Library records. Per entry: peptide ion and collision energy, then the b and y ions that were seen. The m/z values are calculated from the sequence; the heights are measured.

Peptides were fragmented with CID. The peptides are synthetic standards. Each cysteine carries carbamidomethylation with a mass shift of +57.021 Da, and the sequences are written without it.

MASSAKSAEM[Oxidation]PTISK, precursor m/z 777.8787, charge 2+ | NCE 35
234.14 [6.7%] [y2]
448.19 [20.0%] [b5]
545.33 [46.7%] [y5]
576.28 [13.3%] [b6]
633.32 [13.3%] [y12 2+]
663.31 [20.0%] [b7]
676.84 [40.0%] [y13 2+]
692.36 [40.0%] [y6]
712.36 [13.3%] [y14 2+]
734.35 [13.3%] [b8]
821.41 [13.3%] [y7]
863.39 [40.0%] [b9]
892.44 [26.7%] [y8]
979.48 [100.0%] [y9]
1010.43 [40.0%] [b10]
1107.48 [33.3%] [b11]
1178.61 [6.7%] [y11]
1321.61 [26.7%] [b13]

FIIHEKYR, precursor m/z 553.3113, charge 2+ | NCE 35
175.12 [3.0%] [y1]
261.16 [22.0%] [b2]
338.18 [9.0%] [y2]
366.69 [42.0%] [y5 2+]
374.24 [2.0%] [b3]
423.24 [100.0%] [y6 2+]
466.28 [24.0%] [y3]
479.78 [15.0%] [y7 2+]
511.30 [12.0%] [b4]
595.32 [49.0%] [y4]
640.35 [14.0%] [b5]
732.38 [66.0%] [y5]
768.44 [4.0%] [b6]
845.46 [46.0%] [y6]
931.50 [3.0%] [b7]

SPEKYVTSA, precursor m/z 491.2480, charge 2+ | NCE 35
177.09 [31.0%] [y2]
185.09 [11.0%] [b2]
278.13 [27.0%] [y3]
314.13 [14.0%] [b3]
377.20 [5.0%] [y4]
399.21 [12.0%] [y7 2+]
403.21 [15.0%] [b7 2+]
442.23 [20.0%] [b4]
446.72 [73.0%] [b8 2+]
447.73 [78.0%] [y8 2+]
540.27 [11.0%] [y5]
605.29 [14.0%] [b5]
668.36 [20.0%] [y6]
704.36 [87.0%] [b6]
797.40 [38.0%] [y7]
805.41 [100.0%] [b7]
892.44 [12.0%] [b8]
894.46 [1.0%] [y8]

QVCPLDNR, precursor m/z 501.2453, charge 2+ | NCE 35
175.12 [2.0%] [y1]
228.13 [9.0%] [b2]
289.16 [16.0%] [y2]
307.67 [14.0%] [y5 2+]
388.16 [48.0%] [b3]
404.19 [22.0%] [y3]
437.22 [1.0%] [y7 2+]
517.27 [3.0%] [y4]
598.30 [2.0%] [b5]
614.33 [100.0%] [y5]
713.33 [3.0%] [b6]
774.36 [31.0%] [y6]
827.37 [2.0%] [b7]

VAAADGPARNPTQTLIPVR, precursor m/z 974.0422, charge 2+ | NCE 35
371.24 [2.0%] [y3]
760.44 [100.0%] [y14 2+]
809.43 [1.0%] [b9]
1024.61 [4.0%] [y9]
1121.57 [1.0%] [b12]
1138.66 [3.0%] [y10]
1576.84 [2.0%] [b16]

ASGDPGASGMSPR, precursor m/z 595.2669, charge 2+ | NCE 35
272.17 [6.0%] [y2]
331.12 [38.0%] [b4]
359.20 [13.0%] [y3]
428.18 [4.0%] [b5]
430.21 [85.0%] [y9 2+]
485.20 [8.0%] [b6]
487.72 [6.0%] [y10 2+]
490.24 [4.0%] [y4]
516.23 [12.0%] [y11 2+]
547.27 [18.0%] [y5]
556.24 [20.0%] [b7]
559.75 [11.0%] [y12 2+]
634.30 [26.0%] [y6]
643.27 [9.0%] [b8]
700.29 [2.0%] [b9]
705.33 [7.0%] [y7]
762.36 [9.0%] [y8]
831.33 [12.0%] [b10]
859.41 [100.0%] [y9]
918.36 [4.0%] [b11]
974.44 [3.0%] [y10]
1031.46 [4.0%] [y11]

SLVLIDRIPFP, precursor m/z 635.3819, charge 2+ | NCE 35
201.12 [6.3%] [b2]
263.14 [6.3%] [y2]
300.19 [6.3%] [b3]
360.19 [12.7%] [y3]
372.71 [1.6%] [y6 2+]
399.25 [6.3%] [b7 2+]
413.28 [12.7%] [b4]
429.25 [11.1%] [y7 2+]
455.79 [6.3%] [b8 2+]
485.79 [3.2%] [y8 2+]
504.32 [9.5%] [b9 2+]
526.36 [23.8%] [b5]
535.32 [14.3%] [y9 2+]
577.85 [100.0%] [b10 2+]
591.87 [44.4%] [y10 2+]
629.38 [1.6%] [y5]
744.40 [33.3%] [y6]
857.49 [33.3%] [y7]
910.57 [27.0%] [b8]
970.57 [3.2%] [y8]
1069.64 [23.8%] [y9]
1154.69 [38.1%] [b10]

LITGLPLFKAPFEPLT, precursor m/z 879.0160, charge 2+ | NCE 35
330.20 [11.0%] [y3]
385.24 [12.0%] [b4]
492.32 [2.0%] [b9 2+]
498.33 [21.0%] [b5]
527.84 [1.0%] [b10 2+]
576.36 [1.0%] [b11 2+]
595.38 [2.0%] [b6]
630.36 [7.0%] [y11 2+]
649.90 [1.0%] [b12 2+]
703.37 [18.0%] [y6]
708.47 [5.0%] [b7]
714.42 [3.0%] [b13 2+]
715.41 [1.0%] [y13 2+]
762.94 [9.0%] [b14 2+]
765.93 [5.0%] [y14 2+]
774.40 [15.0%] [y7]
819.49 [26.0%] [b15 2+]
822.47 [3.0%] [y15 2+]
855.53 [8.0%] [b8]
902.50 [11.0%] [y8]
983.63 [9.0%] [b9]
1049.57 [8.0%] [y9]
1054.67 [21.0%] [b10]
1162.65 [2.0%] [y10]
1259.70 [100.0%] [y11]
1298.79 [4.0%] [b12]
1427.83 [40.0%] [b13]
1429.81 [4.0%] [y13]
1530.86 [1.0%] [y14]

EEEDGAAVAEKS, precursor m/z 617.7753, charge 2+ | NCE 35
234.14 [12.0%] [y2]
259.09 [5.0%] [b2]
338.19 [3.0%] [y7 2+]
363.19 [10.0%] [y3]
388.14 [2.0%] [b3]
434.22 [100.0%] [y4]
488.73 [8.0%] [y10 2+]
503.16 [10.0%] [b4]
533.29 [21.0%] [y5]
553.25 [13.0%] [y11 2+]
560.18 [15.0%] [b5]
565.25 [8.0%] [b11 2+]
604.33 [30.0%] [y6]
631.22 [5.0%] [b6]
675.37 [6.0%] [y7]
702.26 [5.0%] [b7]
732.39 [15.0%] [y8]
801.33 [19.0%] [b8]
847.42 [12.0%] [y9]
872.36 [8.0%] [b9]
976.46 [21.0%] [y10]
1001.41 [13.0%] [b10]

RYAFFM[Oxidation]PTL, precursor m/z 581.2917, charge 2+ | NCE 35
233.15 [4.0%] [y2]
320.17 [2.0%] [b2]
330.20 [49.0%] [y3]
391.21 [3.0%] [b3]
416.69 [5.0%] [b6 2+]
465.22 [2.0%] [b7 2+]
477.24 [10.0%] [y4]
515.74 [100.0%] [b8 2+]
538.28 [7.0%] [b4]
624.31 [4.0%] [y5]
685.35 [12.0%] [b5]
771.37 [3.0%] [y6]
832.38 [70.0%] [b6]
842.41 [2.0%] [y7]
1030.48 [3.0%] [b8]